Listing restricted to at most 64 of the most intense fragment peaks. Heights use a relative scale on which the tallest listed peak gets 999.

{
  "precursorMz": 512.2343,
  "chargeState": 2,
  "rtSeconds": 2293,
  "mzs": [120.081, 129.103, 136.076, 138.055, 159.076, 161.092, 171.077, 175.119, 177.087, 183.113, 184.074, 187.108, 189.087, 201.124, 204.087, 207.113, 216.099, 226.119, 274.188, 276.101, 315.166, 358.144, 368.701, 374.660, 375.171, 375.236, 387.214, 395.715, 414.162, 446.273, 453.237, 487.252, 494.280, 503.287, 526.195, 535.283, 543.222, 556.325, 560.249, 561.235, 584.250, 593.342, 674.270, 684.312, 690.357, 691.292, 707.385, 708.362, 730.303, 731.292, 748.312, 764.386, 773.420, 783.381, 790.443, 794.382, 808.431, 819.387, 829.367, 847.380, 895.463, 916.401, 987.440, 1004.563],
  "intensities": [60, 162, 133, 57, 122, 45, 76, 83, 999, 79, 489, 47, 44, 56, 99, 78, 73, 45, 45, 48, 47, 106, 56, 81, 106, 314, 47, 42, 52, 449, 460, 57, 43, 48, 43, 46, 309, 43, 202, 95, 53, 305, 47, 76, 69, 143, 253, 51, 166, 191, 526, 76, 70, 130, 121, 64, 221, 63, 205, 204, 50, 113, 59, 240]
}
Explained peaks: y2 +SA at 177.087, b3 +QVM[+15.9949] at 375.171, b5 +QG at 560.249, b6 +M at 691.292, b7 +G at 748.312, b8 +V at 847.380, y2-H2O at 159.076, y4-H2O at 315.166, b3-NH3 at 358.144, b5-NH3 at 543.222, b6-NH3 at 674.270, b7-CH4SO at 684.312, b7-H2O at 730.303, b7-NH3 at 731.292, b8-CH4SO at 783.381, b8-H2O at 829.367, b9-H2O at 916.401, a8 at 819.387
Matches:
#1 QVM[+15.9949]QGMGVSA, confident, 99%
Modifications: oxidation on M3
Calculated mass: 1022.4525 Da
Precursor error: +1.5 ppm
Matched intensity: 42%
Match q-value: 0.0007
Species: Homo sapiens
Likely interfering peptide: ESTNFATVR, charge 2, m/z 512.76; its peaks: y1 at 175.119, y2 at 274.188, y3 at 375.236, y4 at 446.273, y5 at 593.342, y6 at 707.385, y7 at 808.431, y8 at 895.463

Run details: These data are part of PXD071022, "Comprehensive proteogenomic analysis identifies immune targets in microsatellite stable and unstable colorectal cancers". Sample organism: Homo sapiens. Sample details: material: primary tumor tissue (colon); clinical group: colorectal adenocarcinoma; extract: HLA class I peptides (W6/32 immunoprecipitation). Proteolytic digestion was not part of the sample preparation. Recorded on Orbitrap Ascend.